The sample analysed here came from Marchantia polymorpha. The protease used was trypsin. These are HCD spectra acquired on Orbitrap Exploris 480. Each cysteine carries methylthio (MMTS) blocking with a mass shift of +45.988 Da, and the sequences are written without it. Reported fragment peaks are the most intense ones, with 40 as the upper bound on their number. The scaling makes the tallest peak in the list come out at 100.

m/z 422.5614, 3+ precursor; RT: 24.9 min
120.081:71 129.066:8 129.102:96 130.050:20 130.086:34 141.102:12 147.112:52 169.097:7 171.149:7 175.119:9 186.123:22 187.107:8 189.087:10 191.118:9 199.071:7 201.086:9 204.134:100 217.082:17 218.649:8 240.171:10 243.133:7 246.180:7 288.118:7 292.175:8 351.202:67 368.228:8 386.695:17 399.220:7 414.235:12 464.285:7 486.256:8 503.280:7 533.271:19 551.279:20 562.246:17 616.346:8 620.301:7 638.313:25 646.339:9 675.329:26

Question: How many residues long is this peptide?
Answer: Peptide length = 11 residues.

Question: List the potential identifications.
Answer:
  KKLEESEAFGK, 99%

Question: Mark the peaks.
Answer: immonium F = 120.081; b2^2+ = 129.102; y1-NH3 = 130.086; y1 = 147.112; y2-H2O = 186.123; y2-NH3 = 187.107; int(ES-CO) = 189.087; int(ES-H2O) = 199.071; int(EA) = 201.086; y2 = 204.134; int(ES) = 217.082; b2-NH3 = 240.171; int(LE) = 243.133; int(SEA) = 288.118; y3 = 351.202; y5-H2O = 533.271; y5 = 551.279; y6-H2O = 620.301; y6 = 638.313

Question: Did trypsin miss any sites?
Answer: 2 in total, after K1 and K2.

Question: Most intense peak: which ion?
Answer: Ion: y2. m/z: 204.134. Corresponds to the last 2 residues (GK), charge 1+.

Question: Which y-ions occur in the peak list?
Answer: y1, y2, y3, y5 and y6.

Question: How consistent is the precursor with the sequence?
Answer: The mass error is -3.1 ppm, as the calculated m/z is 422.5627.